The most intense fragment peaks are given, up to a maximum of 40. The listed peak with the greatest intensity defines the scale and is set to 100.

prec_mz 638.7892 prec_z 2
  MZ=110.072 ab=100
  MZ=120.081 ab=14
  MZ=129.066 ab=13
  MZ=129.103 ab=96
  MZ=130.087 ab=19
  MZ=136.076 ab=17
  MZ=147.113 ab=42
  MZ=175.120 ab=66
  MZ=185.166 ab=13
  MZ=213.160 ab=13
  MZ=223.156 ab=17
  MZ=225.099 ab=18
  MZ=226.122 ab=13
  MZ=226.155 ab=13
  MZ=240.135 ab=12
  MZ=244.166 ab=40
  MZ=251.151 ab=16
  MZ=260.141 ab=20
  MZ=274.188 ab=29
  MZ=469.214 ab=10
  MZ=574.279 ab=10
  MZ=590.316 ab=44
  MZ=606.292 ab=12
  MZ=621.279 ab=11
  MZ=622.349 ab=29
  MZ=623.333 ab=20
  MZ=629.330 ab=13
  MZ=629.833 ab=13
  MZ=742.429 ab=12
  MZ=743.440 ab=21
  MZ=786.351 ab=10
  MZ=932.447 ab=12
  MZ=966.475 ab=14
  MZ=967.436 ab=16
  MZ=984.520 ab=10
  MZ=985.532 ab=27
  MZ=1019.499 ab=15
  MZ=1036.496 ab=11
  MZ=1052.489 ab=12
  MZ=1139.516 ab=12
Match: HSSYFHEDVR
P(correct): 90%
Bonds covered: 4 of 9
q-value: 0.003
Neutral mass: 1275.564 Da
Interpreted peaks: 175.120 is y1, 274.188 is y2, 1052.489 is y8, 1139.516 is y9, 225.099 is b2, 110.072 is Imm-H, 120.081 is Imm-F, 136.076 is Imm-Y

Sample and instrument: enzyme=trypsin. These are HCD spectra.